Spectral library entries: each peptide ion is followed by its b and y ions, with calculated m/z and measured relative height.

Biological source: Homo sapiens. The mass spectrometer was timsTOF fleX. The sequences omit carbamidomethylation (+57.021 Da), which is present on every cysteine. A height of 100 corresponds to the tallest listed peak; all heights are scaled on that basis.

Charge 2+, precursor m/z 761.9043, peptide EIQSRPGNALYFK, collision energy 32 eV
[614.326, 100] b5
[294.181, 94] y2
[1229.627, 72] b11
[570.329, 68] y4
[909.483, 44] y8
[812.430, 42] y7
[1066.564, 13] b10

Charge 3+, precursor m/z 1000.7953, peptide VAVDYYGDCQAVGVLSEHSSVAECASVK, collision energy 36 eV
[830.404, 100] y16(2+)
[879.938, 93] y17(2+)
[1117.015, 88] y21(2+)
[801.893, 70] y15(2+)
[1145.526, 50] y22(2+)
[1171.472, 46] b10
[1308.589, 46] y24(2+)
[385.208, 45] b4
[693.324, 40] y6
[548.271, 25] b5
[1227.057, 17] y23(2+)
[711.335, 14] b6

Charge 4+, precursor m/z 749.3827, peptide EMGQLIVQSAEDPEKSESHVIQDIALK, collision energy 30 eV
[800.488, 100] y7
[986.498, 96] b9
[260.197, 82] y2
[559.254, 69] b5
[1162.092, 61] y21(2+)
[1301.604, 22] b12

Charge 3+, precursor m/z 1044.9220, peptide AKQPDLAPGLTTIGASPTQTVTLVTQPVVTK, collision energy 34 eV
[543.350, 100] y5
[446.297, 70] y4
[761.417, 67] b16(2+)
[914.015, 64] y18(2+)
[1024.555, 48] b21(2+)
[543.332, 48] y10(2+)
[248.160, 47] y2
[540.278, 47] b5
[653.362, 45] b6
[717.901, 45] b15(2+)
[653.872, 42] b13(2+)
[347.229, 40] y3
[1443.303, 39] b29(2+)
[1181.155, 37] b24(2+)
[1413.831, 37] y13
[1240.702, 37] y25(2+)
[772.456, 34] y7
[1085.656, 33] y10
[1205.184, 33] y24(2+)
[1295.708, 31] b26(2+)
[724.399, 26] b7
[984.609, 20] y9
[975.021, 16] b20(2+)
[871.525, 16] y8
[671.409, 7] y6
[806.469, 7] y15(2+)

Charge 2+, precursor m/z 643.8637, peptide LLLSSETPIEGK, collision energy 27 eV
[644.361, 100] y6
[947.468, 79] y9
[1060.552, 76] y10
[543.314, 53] y5
[643.366, 48] b6
[227.175, 44] b2
[427.292, 40] b4
[340.259, 37] b3
[773.404, 24] y7
[860.436, 23] y8
[1173.636, 22] y11
[744.414, 21] b7
[514.324, 17] b5
[333.177, 13] y3
[954.551, 13] b9
[1083.593, 8] b10

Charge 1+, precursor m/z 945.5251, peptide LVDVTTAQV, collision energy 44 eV
[700.388, 100] b7
[828.446, 47] b8
[328.187, 35] b3
[519.277, 34] y5
[618.346, 22] y6
[528.303, 21] b5
[629.350, 18] b6

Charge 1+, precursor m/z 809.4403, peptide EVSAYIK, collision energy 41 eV
[387.187, 100] b4
[550.251, 58] b5
[423.260, 46] y3
[260.197, 41] y2
[581.329, 41] y5
[494.297, 28] y4
[316.150, 26] b3
[680.398, 26] y6
[663.335, 23] b6

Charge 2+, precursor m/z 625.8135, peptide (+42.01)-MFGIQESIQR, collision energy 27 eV
[760.395, 100] y6
[378.148, 53] b3
[632.336, 38] y5
[491.232, 38] b4
[930.500, 32] y8
[873.479, 30] y7
[835.365, 24] b7
[748.333, 20] b6
[1077.569, 14] y9

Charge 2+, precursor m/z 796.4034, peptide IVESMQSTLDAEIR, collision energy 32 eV
[904.473, 100] y8
[688.333, 68] b6
[560.275, 51] b5
[1163.573, 45] y10
[1175.561, 44] b11
[429.234, 42] b4
[603.310, 42] y5
[342.202, 40] b3
[876.413, 30] b8
[488.283, 29] y4
[989.497, 29] b9
[1250.604, 29] y11
[1104.524, 29] b10
[1417.688, 29] b13
[417.246, 25] y3
[716.394, 25] y6
[1304.604, 24] b12
[775.365, 23] b7
[1379.647, 18] y12
[817.441, 13] y7
[1032.532, 5] y9

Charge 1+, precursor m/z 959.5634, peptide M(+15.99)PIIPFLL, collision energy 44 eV
[471.264, 100] b4
[602.391, 69] y5
[489.307, 50] y4
[245.095, 48] b2
[568.316, 41] b5
[358.180, 39] b3
[715.385, 33] b6
[828.469, 23] b7

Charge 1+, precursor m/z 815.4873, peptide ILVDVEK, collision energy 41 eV
[669.382, 100] b6
[490.251, 89] y4
[589.319, 83] y5
[540.339, 82] b5
[375.224, 75] y3
[441.271, 75] b4
[702.403, 75] y6

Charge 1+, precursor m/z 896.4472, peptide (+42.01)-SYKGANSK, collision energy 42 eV
[549.267, 100] b5
[663.310, 75] b6
[348.188, 63] y3
[419.225, 56] y4
[750.342, 49] b7